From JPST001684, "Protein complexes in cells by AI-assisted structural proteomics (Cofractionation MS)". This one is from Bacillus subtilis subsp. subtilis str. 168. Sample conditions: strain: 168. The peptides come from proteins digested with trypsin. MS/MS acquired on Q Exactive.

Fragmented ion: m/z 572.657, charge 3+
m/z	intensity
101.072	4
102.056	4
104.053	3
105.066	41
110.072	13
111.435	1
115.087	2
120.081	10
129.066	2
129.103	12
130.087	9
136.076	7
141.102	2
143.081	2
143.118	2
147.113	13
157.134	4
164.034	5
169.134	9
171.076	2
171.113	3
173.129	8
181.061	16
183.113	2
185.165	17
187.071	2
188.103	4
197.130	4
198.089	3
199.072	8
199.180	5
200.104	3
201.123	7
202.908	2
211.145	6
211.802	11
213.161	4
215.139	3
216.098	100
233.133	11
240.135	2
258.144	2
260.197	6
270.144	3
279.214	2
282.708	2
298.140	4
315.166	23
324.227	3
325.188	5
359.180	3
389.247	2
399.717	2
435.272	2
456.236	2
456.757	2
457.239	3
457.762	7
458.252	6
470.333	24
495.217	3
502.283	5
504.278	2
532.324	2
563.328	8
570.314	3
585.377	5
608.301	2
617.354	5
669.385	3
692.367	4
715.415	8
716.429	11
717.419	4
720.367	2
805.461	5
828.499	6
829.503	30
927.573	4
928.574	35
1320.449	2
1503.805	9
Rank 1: LVYRHELLEQFLR (confidence 90%)
Modified residues: none | Elemental formula: C80H126N22O20 | Calculated monoisotopic mass: 1714.9519 Da | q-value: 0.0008 | Organism: Bacillus subtilis | Measured neutral mass: 1714.949 Da
Marked peaks:
ion	m/z
y3	435.27
y4	563.33
y5	692.37
y6	805.46
y11	1503.81
b2	213.16
b4	532.32
b5	669.39
b6++	399.72
b8-NH3++	504.28
a2	185.17
imm(Q)	101.07
imm(E)	102.06
imm(H)	110.07
imm(F)	120.08
imm(Y)	136.08